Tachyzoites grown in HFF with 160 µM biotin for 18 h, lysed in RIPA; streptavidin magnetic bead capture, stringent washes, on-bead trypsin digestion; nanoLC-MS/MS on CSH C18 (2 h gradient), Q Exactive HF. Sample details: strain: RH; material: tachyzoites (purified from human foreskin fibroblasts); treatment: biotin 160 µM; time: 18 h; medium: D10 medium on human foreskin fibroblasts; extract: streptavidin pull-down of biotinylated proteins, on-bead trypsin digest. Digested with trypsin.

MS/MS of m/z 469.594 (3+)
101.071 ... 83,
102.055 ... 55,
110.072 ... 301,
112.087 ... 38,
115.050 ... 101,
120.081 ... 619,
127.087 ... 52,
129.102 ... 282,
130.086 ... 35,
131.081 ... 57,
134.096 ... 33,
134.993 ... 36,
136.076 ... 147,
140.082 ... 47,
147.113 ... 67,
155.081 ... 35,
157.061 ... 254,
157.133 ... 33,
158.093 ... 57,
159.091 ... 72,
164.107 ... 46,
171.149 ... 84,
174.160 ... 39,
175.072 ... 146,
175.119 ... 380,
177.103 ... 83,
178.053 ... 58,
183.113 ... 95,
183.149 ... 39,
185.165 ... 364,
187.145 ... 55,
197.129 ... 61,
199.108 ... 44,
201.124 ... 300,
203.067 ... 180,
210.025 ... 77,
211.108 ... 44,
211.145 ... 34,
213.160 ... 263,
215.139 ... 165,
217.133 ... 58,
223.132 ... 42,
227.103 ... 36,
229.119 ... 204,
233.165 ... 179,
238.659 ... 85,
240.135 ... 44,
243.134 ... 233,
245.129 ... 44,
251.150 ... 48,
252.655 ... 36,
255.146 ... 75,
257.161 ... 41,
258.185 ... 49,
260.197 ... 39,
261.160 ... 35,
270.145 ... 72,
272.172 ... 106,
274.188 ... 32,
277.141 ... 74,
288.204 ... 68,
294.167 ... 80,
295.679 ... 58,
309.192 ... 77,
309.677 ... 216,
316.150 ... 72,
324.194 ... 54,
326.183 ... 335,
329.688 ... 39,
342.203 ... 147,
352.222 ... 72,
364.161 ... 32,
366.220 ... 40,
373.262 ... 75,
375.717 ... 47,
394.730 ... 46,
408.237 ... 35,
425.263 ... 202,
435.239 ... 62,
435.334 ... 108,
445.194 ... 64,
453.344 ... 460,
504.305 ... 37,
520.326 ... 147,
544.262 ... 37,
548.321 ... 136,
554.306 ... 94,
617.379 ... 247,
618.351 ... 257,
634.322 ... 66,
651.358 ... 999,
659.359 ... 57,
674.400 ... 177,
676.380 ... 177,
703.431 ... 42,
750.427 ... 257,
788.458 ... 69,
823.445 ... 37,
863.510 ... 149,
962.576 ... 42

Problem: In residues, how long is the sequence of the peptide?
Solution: 12 amino acid residues.

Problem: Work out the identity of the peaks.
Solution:
y5	651.358
y1	175.119
y5(2+)	326.183
H immonium	110.072
y6	750.427
y3	425.263
b2	203.067
y7	863.510
internal LEV	342.203
a2	175.072
y4	554.306
b3	316.150
y2	288.204
b4	445.194
y1-NH3	158.093
E immonium	102.055
internal LEV-H2O	324.194
y6(2+)	375.717
y8	962.576
R-NH3 immonium	112.087
b5	544.262
y3-NH3	408.237
internal PEH	364.161

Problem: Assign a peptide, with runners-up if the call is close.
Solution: SDLEVIVPEHLR (prob. 0.99)

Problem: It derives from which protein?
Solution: Cleft lip and palate transmembrane protein 1 (Clptm1) protein (BN1205_105140, B6KVA6), residues 130 to 141.

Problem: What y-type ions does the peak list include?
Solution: y1, y2, y3, y4, y5, y6, y7 and y8.

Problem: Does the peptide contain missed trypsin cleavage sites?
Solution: There are none.